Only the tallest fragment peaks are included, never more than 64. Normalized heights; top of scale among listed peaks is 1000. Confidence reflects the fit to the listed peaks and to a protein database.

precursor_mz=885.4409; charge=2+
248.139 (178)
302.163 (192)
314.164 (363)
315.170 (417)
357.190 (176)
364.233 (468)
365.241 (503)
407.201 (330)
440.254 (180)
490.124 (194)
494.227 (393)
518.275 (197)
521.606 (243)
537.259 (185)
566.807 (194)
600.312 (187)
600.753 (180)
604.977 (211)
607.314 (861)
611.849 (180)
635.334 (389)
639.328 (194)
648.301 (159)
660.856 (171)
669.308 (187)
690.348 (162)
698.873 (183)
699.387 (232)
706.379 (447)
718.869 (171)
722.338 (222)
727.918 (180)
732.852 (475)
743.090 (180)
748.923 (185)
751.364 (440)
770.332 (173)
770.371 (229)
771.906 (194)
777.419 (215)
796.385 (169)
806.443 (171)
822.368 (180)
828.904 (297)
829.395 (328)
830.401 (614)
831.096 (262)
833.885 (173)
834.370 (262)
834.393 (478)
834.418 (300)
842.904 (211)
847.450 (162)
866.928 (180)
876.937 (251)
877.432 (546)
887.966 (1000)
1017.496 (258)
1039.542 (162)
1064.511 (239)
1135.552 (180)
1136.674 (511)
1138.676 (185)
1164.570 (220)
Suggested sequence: IHINEDNDLVISMEK, 0.99
Modifications: none
Calculated monoisotopic mass: 1768.8665 Da
Precursor error: +0.4 ppm
Intensity explained: 22%
Cleavages seen: 7 of 14
Observed mass: 1768.867 Da
Peak assignments: y3 (407.20), y4 (494.23), y6 (706.38), y14(2+) (828.90), b3 (364.23), b5 (607.31), b6 (722.34), b9 (1064.51), y13-18(2+) (751.36), precursor-17(2+) (876.94)

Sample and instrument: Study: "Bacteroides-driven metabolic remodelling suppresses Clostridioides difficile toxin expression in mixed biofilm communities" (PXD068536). Sample species: Phocaeicola dorei CL02T00C15. Cleavage enzyme: trypsin. Run on timsTOF Pro.